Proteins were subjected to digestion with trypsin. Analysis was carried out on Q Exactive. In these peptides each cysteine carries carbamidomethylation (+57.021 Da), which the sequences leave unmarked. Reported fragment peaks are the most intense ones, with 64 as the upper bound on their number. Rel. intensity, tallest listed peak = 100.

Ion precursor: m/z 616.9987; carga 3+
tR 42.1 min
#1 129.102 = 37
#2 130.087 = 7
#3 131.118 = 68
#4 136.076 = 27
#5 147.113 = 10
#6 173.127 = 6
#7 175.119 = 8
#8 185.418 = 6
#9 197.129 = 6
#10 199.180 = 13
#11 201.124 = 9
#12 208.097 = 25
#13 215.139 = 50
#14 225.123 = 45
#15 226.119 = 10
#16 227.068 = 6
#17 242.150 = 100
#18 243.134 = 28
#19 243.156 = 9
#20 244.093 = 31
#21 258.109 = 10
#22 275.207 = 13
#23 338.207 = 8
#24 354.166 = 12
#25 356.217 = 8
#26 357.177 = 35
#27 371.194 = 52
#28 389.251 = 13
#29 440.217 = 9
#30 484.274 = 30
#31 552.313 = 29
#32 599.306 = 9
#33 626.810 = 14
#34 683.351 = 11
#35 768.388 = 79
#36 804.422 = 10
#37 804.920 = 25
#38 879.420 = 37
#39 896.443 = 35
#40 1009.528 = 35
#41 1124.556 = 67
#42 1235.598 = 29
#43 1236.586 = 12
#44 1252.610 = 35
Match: LQELIQDLQSEYNKK, very strong
Formula: C81H133N21O28; Bond coverage: 12 of 14; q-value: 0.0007; Measured neutral mass: 1847.974 Da; Order not shown by the fragments: L1-Q2, S10-E11
Interpreted peaks:
y1-H2O	129.102
y1-NH3	130.087
imm Y	136.076
y1	147.113
int(EL-CO)	215.139
b2-NH3	225.123
b2	242.150
int(EL)	243.134
int(QD)	244.093
int(QE)	258.109
y2	275.207
int(ELI-H2O)	338.207
b3-NH3	354.166
int(ELI)	356.217
int(IQD)	357.177
b3	371.194
y3	389.251
y7-NH3^2+	440.217
b4	484.274
y4	552.313
y10^2+	626.810
y11^2+	683.351
y6	768.388
y13^2+	804.422
y7-NH3	879.420
y7	896.443
y8	1009.528
y9	1124.556
y10-NH3	1235.598
y10	1252.610